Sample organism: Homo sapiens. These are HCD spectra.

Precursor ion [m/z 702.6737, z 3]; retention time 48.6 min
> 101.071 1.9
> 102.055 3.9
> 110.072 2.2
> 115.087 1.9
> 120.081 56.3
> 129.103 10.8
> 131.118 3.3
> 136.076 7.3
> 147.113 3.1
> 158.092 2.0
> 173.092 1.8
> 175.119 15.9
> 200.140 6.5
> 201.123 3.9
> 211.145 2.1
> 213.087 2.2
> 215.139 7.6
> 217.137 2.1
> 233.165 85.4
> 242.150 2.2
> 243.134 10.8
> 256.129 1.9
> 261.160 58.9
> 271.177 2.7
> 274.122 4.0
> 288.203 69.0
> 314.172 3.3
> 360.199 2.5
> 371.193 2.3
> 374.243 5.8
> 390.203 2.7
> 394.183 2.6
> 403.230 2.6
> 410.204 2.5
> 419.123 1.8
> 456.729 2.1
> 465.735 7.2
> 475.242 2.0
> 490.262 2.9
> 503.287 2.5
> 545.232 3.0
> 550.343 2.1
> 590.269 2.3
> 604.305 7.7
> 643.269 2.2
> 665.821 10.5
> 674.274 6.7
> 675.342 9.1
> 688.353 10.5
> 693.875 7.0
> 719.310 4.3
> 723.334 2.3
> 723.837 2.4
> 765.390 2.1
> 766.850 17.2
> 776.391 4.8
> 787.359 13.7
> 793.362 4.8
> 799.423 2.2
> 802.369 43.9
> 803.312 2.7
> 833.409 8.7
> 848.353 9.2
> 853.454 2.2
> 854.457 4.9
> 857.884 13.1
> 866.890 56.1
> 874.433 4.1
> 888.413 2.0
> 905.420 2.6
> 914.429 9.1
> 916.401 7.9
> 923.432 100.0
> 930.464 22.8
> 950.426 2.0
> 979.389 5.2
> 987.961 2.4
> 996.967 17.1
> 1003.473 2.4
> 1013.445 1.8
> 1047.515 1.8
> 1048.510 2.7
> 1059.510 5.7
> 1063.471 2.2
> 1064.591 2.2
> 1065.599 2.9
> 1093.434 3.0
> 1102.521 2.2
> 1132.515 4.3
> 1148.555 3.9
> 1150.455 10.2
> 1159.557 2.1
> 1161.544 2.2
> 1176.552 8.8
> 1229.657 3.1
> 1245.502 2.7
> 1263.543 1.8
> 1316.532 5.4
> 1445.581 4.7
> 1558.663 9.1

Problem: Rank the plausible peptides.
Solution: LFLEASDRDEPGTANSDLR [firm, 99%]

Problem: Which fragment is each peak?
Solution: {"y17^2": 923.432, "a2": 233.165, "y2": 288.203, "b2": 261.160, "imm F": 120.081, "y16^2": 866.890, "y15^2": 802.369, "y9": 930.464, "y14^2": 766.850, "y18^2": 996.967, "y1": 175.119, "y16-18^2": 857.884, "int. LE": 243.134, "b12^2": 665.821, "y6": 675.342, "y17-18^2": 914.429, "b10": 1176.552, "y8": 833.409, "y5": 604.305, "int. LE-28": 215.139, "y9^2": 465.735, "b3": 374.243, "y10": 1059.510, "y15-18^2": 793.362, "a10": 1148.555, "imm E": 102.055, "int. LEA": 314.172, "y4": 490.262, "y2-17": 271.177, "int. FLE": 390.203, "y3": 403.230, "b4": 503.287, "y18-18^2": 987.961, "y13^2 13C": 723.837, "y13^2": 723.334, "y9-18^2": 456.729, "y1-17": 158.092, "int. PGT": 256.129, "b9": 1047.515, "int. TA": 173.092}